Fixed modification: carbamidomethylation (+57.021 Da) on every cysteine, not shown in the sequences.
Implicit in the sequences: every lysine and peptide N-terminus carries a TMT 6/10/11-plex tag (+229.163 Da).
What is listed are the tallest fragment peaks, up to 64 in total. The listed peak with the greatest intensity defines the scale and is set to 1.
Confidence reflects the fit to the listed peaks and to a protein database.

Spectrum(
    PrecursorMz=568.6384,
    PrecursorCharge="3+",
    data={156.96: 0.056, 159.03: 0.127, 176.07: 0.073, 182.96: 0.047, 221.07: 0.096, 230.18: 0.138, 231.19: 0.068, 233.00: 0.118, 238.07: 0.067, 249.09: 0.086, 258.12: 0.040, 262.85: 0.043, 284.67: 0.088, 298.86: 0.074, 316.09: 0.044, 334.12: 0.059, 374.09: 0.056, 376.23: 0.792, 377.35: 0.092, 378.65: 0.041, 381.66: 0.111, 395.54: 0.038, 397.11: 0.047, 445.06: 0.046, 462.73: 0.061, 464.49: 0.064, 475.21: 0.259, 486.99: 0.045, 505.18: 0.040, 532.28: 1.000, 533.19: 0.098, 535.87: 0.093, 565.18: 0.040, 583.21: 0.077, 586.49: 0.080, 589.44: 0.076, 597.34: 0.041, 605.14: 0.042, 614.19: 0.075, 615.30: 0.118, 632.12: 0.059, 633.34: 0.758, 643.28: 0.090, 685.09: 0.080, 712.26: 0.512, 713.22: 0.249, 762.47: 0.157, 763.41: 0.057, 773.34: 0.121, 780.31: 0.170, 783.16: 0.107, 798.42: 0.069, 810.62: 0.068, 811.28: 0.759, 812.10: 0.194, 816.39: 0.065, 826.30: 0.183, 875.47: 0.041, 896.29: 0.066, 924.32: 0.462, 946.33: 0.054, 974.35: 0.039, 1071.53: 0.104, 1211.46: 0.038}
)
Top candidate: S[+79.9663]ADEVLFTGVK
Match confidence: 99%
Other candidates: none in contention
Modifications: phosphorylation on S1
Matched intensity: 70%
Protein: Sorting nexin-5 (SNX5, Q9Y5X3)
Species: Homo sapiens
Precursor neutral mass: 1702.893 Da
Annotated peaks: 376.23 (y1); 475.21 (y2); 238.07 (y2^2); 532.28 (y3); 633.34 (y4); 780.31 (y5); 397.11 (b1); 583.21 (b3); 712.26 (b4); 811.28 (b5); 924.32 (b6); 462.73 (b6^2); 1071.53 (b7); 381.66 (y5-18^2); 875.47 (y6-18); 565.18 (b3-18); 614.19 (b4-98); 826.30 (b6-98); 1211.46 (b9-18); 615.30 (b9^2 or y4-18); 535.87 (parent-98^3); 377.35 (y1+i); 533.19 (y3+i); 713.22 (b4+i); 812.10 (b5+i)

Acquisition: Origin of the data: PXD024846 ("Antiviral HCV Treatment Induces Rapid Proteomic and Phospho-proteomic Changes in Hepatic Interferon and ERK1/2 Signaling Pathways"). Species sampled: Homo sapiens. Sample details: material: liver biopsy; clinical group: chronic hepatitis C virus infection; treatment: before and after direct-acting antiviral therapy mixed in TMT plex. Source instrument: Orbitrap Fusion. Fragment m/z values are accurate only to about 0.5.